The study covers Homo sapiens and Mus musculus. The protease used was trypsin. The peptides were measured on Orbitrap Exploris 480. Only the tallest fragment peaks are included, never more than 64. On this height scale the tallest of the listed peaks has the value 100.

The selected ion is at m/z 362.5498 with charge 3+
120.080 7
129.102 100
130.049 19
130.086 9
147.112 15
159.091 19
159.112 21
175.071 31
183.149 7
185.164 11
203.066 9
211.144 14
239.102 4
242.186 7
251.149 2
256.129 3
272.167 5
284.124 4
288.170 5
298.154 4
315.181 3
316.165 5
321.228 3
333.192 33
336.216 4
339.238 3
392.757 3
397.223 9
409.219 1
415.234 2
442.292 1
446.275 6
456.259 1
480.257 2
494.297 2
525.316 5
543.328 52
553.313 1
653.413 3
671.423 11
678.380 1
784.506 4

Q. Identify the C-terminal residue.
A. Residue: lysine (K).

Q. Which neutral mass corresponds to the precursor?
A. 1084.628 Da, i.e. (m/z − 1.00728) × 3.

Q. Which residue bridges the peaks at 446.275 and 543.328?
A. Delta = 97.053; match: proline (P) (residue mass 97.053).

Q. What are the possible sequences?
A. DSVLKPLWK
Est. probability: 99%

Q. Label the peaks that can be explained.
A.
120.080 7 none
129.102 100 y1-H2O
130.049 19 none
130.086 9 y1-NH3
147.112 15 y1
159.091 19 imm(W)
159.112 21 none
175.071 31 a2
183.149 7 int. PL-CO
185.164 11 none
203.066 9 b2
211.144 14 int. PL
239.102 4 none
242.186 7 int. LK
251.149 2 none
256.129 3 none
272.167 5 y4^2
284.124 4 b3-H2O
288.170 5 none
298.154 4 none
315.181 3 y2-H2O
316.165 5 y2-NH3
321.228 3 none
333.192 33 y2
336.216 4 y5^2
339.238 3 int. LKP
392.757 3 y6^2
397.223 9 int. PLW
409.219 1 none
415.234 2 none
442.292 1 y7^2
446.275 6 y3
456.259 1 none
480.257 2 none
494.297 2 none
525.316 5 y4-H2O
543.328 52 y4
553.313 1 none
653.413 3 none
671.423 11 y5
678.380 1 none
784.506 4 y6

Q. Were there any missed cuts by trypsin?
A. No site was missed.

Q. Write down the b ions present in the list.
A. b2.

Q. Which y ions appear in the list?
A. y1, y2, y3, y4, y5, y6 and y7.